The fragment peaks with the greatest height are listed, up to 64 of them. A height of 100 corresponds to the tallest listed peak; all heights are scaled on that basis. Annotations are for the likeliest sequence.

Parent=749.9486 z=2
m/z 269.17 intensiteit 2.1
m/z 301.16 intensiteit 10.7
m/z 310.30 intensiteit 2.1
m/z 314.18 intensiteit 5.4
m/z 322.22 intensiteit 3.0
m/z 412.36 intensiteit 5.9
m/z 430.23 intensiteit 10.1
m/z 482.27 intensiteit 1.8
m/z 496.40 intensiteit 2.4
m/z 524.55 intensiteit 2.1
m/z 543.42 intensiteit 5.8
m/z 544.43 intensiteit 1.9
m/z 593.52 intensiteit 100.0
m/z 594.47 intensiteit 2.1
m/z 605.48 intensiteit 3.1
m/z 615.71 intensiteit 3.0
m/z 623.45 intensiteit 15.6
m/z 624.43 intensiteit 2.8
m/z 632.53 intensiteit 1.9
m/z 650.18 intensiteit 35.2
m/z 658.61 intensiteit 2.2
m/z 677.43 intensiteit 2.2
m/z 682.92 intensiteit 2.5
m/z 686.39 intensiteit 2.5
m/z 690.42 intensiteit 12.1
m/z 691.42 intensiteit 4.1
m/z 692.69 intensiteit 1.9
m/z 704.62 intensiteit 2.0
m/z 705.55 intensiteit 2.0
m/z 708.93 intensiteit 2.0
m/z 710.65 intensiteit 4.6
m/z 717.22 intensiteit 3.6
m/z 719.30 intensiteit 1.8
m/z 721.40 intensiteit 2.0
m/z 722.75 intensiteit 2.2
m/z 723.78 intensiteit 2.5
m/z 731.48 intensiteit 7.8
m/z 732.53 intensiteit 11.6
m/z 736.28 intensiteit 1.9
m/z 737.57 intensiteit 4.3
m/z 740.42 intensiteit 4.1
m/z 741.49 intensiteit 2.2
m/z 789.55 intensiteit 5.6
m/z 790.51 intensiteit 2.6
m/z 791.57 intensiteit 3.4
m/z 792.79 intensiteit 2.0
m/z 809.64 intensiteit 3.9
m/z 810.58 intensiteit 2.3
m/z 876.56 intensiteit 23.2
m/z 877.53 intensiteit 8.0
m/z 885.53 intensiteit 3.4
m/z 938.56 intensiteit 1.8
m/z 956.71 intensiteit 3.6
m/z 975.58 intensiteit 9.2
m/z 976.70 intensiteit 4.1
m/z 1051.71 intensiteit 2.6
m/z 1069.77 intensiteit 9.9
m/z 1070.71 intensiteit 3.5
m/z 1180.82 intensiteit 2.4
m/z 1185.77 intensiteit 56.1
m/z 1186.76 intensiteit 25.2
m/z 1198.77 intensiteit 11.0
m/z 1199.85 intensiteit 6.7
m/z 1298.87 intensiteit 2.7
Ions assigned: y3 +PGK = 301.16, y4 +E = 430.23, y5 +I = 543.42, y6 +F = 690.42, y7 +V = 789.55, y8 +S = 876.56, y9 +V = 975.58, y11 +PL = 1185.77, y11(2+) = 593.52, y12 +L = 1298.87, y12(2+) = 650.18, b3 +SLL = 314.18, b5 +PL = 524.55, b6 +V = 623.45, b7 +S = 710.65, b8 +V = 809.64, b9 +F = 956.71, b10 +I = 1069.77, b11 +E = 1198.77, y4-H2O = 412.36, b6-H2O = 605.48, b8-H2O = 791.57, b10-H2O = 1051.71, b11-H2O = 1180.82, a5 = 496.40, y5 M+1 = 544.43, b6 M+1 = 624.43, y6 M+1 = 691.42, y7 M+1 = 790.51, b8 M+1 = 810.58, y8 M+1 = 877.53, y9 M+1 = 976.70, y11 M+1 = 1186.76, b11 M+1 = 1199.85
Likeliest peptide: SLLPLVSVFIEPGK - 99%
PTMs: none; Molecular formula: C72H119N15O19; Calculated mass: 1497.8807 Da; Mass error: +1.3 ppm; Explained intensity: 82%; Cleavages seen: 9 of 13; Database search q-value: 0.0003; Residues whose order the peaks leave open: S1-L2, P4-L5, P12-K14

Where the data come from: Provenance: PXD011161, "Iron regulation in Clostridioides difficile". This sample is of Clostridioides difficile 050-P50-2011 origin. Proteins were cut into peptides with trypsin. Acquisition details: instrument LTQ Orbitrap Elite, fragmentation CID. Fragment masses are of low resolution, good to about 0.5 m/z.